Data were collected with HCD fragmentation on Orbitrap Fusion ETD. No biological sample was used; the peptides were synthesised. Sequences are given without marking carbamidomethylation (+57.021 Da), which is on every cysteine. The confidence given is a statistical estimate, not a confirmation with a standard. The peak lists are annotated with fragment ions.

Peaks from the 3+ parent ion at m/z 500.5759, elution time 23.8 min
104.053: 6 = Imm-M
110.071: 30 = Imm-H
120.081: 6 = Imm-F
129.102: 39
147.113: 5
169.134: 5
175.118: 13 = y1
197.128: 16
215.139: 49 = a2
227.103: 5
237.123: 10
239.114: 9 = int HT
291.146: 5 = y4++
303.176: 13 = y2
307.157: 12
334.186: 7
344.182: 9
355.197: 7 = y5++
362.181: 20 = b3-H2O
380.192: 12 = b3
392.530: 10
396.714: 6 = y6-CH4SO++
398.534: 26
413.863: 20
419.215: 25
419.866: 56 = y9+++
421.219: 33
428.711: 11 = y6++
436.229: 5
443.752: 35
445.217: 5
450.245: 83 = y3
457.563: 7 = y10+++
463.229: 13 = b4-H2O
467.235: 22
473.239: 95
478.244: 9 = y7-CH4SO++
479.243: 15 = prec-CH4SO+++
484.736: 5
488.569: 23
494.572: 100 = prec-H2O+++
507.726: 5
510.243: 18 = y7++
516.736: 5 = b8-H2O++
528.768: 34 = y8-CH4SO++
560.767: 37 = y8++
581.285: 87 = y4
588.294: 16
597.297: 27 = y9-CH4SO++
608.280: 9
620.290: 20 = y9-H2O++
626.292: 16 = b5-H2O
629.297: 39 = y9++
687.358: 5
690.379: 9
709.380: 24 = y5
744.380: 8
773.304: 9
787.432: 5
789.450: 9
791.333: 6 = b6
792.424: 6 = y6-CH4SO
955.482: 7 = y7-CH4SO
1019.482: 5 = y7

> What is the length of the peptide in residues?
11 residues long.

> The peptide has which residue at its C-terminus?
Arginine [R].

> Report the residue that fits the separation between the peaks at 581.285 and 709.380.
Gap of 128.095 observed, consistent with residue mass 128.095 for lysine (K).

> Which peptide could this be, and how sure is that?
EIHTYM(ox)KMFQR
Posterior probability: 99%
Could also be: n/a